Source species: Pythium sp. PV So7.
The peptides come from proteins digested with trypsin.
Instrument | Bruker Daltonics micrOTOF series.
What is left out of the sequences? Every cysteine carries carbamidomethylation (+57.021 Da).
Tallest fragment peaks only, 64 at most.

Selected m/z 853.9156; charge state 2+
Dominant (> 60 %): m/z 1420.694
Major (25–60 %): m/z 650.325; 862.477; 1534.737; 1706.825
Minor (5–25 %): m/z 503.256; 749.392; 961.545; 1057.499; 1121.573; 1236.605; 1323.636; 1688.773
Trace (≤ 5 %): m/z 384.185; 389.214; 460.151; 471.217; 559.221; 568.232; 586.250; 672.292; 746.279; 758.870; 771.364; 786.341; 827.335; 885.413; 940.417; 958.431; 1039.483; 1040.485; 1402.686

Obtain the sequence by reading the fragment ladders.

With a charge of 2+, the precursor at m/z 853.9156 amounts to 1705.817 Da as a neutral molecule.

The y series is read from the C-terminus and starts from water plus a proton (19.018):
y? 389.214: +370.196 = an unread stretch
y? 503.256: +114.042 = N
y? 650.325: +147.069 = F
y? 749.392: +99.067 = V
y? 862.477: +113.085 = L/I
y? 961.545: +99.068 = V
y? 1121.573: +160.028 = C(+57.02)
y? 1236.605: +115.032 = D
y? 1323.636: +87.031 = S
y? 1420.694: +97.058 = P
y? 1534.737: +114.043 = N
The whole peptide (MH+) lies 172.09 above the last y ion, matching a gap that could be A + T

Starting from a proton (1.007), the b series reads from the N-terminus:
b? 384.185: +383.178 = an unread stretch
b? 471.217: +87.032 = S
b? 586.250: +115.033 = D
b? 746.279: +160.029 = C(+57.02)
b? 958.431: +212.152 = a gap that could be L/I + V
b? 1057.499: +99.068 = V

So far the sequence reads [172.09 Da]NPSDCVLVFN[370.196 Da], with masses in place of the unread parts. Any L could be I.

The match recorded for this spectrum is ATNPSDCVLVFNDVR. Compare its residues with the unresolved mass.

172.09 = AT (calculated 172.085)
370.196 = DVR (calculated 370.196)
Calculated mass 1705.809 Da; observed 1705.817 Da.

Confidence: confident
Annotated peaks: y3 +DVR = 389.214; y4 +N = 503.256; y5 +F = 650.325; y6 +V = 749.392; y7 +L = 862.477; y8 +V = 961.545; y9 +C = 1121.573; y10 +D = 1236.605; y11 +S = 1323.636; y12 +P = 1420.694; y13 +N = 1534.737; b4 = 384.185; b5 +S = 471.217; b6 +D = 586.250; b7 +C = 746.279; b9 +VL = 958.431; b10 +V = 1057.499; y12-H2O = 1402.686; y13-H2O++ = 758.870; b6-H2O = 568.232; b8-H2O = 827.335; b9-H2O = 940.417; b10-H2O = 1039.483; precursor = 1706.825; int PSDC = 460.151; int PSDCV = 559.221; b10-H2O isotope = 1040.485